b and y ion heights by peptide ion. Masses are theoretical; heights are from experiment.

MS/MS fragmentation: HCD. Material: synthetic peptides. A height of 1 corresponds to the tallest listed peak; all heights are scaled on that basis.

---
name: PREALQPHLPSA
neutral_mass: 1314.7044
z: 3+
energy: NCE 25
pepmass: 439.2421
moz: [177.087,227.624,254.161,274.140,284.166,311.171,348.195,387.224,396.722,454.241,465.251,521.793,524.283,567.325,570.320,613.836,621.336,695.383,749.394,929.495,1042.579]
intensity: [0.110,0.030,0.020,0.090,0.060,0.010,0.450,0.040,0.020,0.170,0.600,1.000,0.020,0.380,0.170,0.930,0.380,0.170,0.020,0.040,0.010]
ann: ["y2","b4(2+)","b2","y3","b5(2+)","y6(2+)","b6(2+)","y4","b7(2+)","b4","b8(2+)","b9(2+)","y5","b5","b10(2+)","b11(2+)","y6","b6","y7","b8","b9"]

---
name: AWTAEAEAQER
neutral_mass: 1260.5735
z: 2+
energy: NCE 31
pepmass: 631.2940
moz: [175.119,258.124,304.162,359.171,430.208,432.220,502.736,503.257,559.251,595.775,630.288,632.300,703.337,832.380,903.417,1004.464]
intensity: [0.090,0.620,0.060,0.160,0.030,0.090,0.020,0.250,0.030,0.020,0.010,0.270,0.550,0.540,0.550,1.000]
ann: ["y1","b2","y2","b3","b4","y3","y9(2+)","y4","b5","y10(2+)","b6","y5","y6","y7","y8","y9"]

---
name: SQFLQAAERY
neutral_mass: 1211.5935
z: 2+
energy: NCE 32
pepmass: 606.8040
moz: [182.081,216.098,338.182,363.166,467.225,476.250,538.262,609.299,737.358,850.442,997.510]
intensity: [0.020,1.000,0.110,0.410,0.080,0.040,0.230,0.580,0.820,0.630,0.960]
ann: ["y1","b2","y2","b3","y3","b4","y4","y5","y6","y7","y8"]

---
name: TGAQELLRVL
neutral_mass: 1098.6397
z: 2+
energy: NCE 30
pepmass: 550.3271
moz: [132.102,159.076,230.114,231.170,307.223,358.172,387.271,435.246,471.293,484.780,487.215,500.355,600.299,613.440,713.383,742.482,869.484,870.541,941.578,968.552,998.599]
intensity: [0.060,0.620,0.320,0.110,0.020,0.200,0.480,0.380,0.040,0.070,0.120,0.610,0.070,0.660,0.030,1.000,0.130,0.460,0.170,0.030,0.120]
ann: ["y1","b2","b3","y2","y5(2+)","b4","y3","b8(2+)","y8(2+)","b9(2+)","b5","y4","b6","y5","b7","y6","b8","y7","y8","b9","y9"]

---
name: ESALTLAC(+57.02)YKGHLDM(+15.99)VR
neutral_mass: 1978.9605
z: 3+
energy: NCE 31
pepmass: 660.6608
moz: [175.119,217.082,288.119,393.700,401.203,421.223,422.211,486.258,536.250,567.790,647.805,649.334,683.324,739.866,786.393,790.390,843.414,846.932,882.450,925.966,971.509,1134.572,1294.603,1365.640]
intensity: [0.070,0.090,0.250,0.020,0.040,0.100,0.050,0.080,0.070,0.100,0.280,0.130,0.750,0.640,0.080,1.000,0.300,0.270,0.180,0.040,0.090,0.060,0.030,0.020]
ann: ["y1","b2","b3","y6(2+)","b4","y3","y7(2+)","y8(2+)","y4","y9(2+)","y10(2+)","y5","y11(2+)","y12(2+)","y6","y13(2+)","y7","y14(2+)","y15(2+)","y16(2+)","y8","y9","y10","y11"]

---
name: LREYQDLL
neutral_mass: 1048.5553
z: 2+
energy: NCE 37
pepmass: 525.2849
moz: [132.102,245.186,270.192,345.682,399.235,403.196,468.743,562.298,690.357,805.384,918.468]
intensity: [0.170,0.040,0.040,0.010,0.050,0.020,0.260,0.110,0.080,1.000,0.050]
ann: ["y1","y2","b2","b5(2+)","b3","b6(2+)","y7(2+)","b4","b5","b6","b7"]

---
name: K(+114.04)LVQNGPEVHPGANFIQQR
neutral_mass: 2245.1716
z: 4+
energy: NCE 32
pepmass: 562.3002
moz: [152.092,175.119,272.664,292.182,303.178,346.198,349.203,356.229,377.714,431.236,455.298,515.775,544.320,583.356,633.839,691.389,697.399,698.360,721.381,746.886,754.421,775.397,778.402,805.432,832.419,851.937,876.469,933.490,1030.543,1167.602,1216.643]
intensity: [0.010,0.110,0.030,0.020,0.140,0.020,0.050,0.200,0.040,1.000,0.350,0.150,0.320,0.190,0.040,0.100,0.040,0.050,0.050,0.270,0.030,0.130,0.170,0.060,0.070,0.080,0.050,0.070,0.610,0.050,0.030]
ann: ["y2(2+)","y1","y4(2+)","b4(2+)","y2","y5(2+)","b5(2+)","b2","b6(2+)","y3","b3","y9(2+)","y4","b4","y11(2+)","y5","b5","y12(2+)","b13(2+)","y13(2+)","b6","y14(2+)","b14(2+)","y6","y15(2+)","b15(2+)","y7","y8","y9","y10","b10"]

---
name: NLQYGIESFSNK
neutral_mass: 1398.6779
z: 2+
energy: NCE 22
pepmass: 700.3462
moz: [147.113,228.134,261.156,348.188,356.193,495.256,519.256,576.278,582.288,586.783,643.325,689.362,711.331,818.404,824.415,881.436,905.436,1044.500,1172.558,1253.580]
intensity: [0.040,0.330,0.070,0.080,0.530,0.070,0.220,0.050,0.170,0.400,0.110,0.080,0.280,0.030,0.080,0.720,0.030,1.000,0.550,0.020]
ann: ["y1","b2","y2","y3","b3","y4","b4","b5","y5","y10(2+)","y11(2+)","b6","y6","b7","y7","y8","b8","y9","y10","b11"]

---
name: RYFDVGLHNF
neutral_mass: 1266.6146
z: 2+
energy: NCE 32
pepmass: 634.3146
moz: [166.086,280.129,417.188,467.240,494.754,530.272,551.775,582.267,587.294,681.336,686.362,738.357,851.441,988.500]
intensity: [0.060,0.090,0.190,0.020,0.330,0.020,0.280,0.390,0.030,0.060,0.050,0.270,1.000,0.130]
ann: ["y1","y2","y3","b3","b8(2+)","y4","b9(2+)","b4","y5","b5","y6","b6","b7","b8"]

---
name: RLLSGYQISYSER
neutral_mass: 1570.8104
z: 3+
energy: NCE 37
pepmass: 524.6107
moz: [175.119,270.192,304.162,345.700,383.277,391.194,470.309,527.330,554.257,641.289,690.393,754.373,818.452,882.432,931.536]
intensity: [0.280,0.010,0.040,0.010,0.060,0.220,0.070,0.820,0.280,1.000,0.500,0.450,0.420,0.060,0.020]
ann: ["y1","b2","y2","b6(2+)","b3","y3","b4","b5","y4","y5","b6","y6","b7","y7","b8"]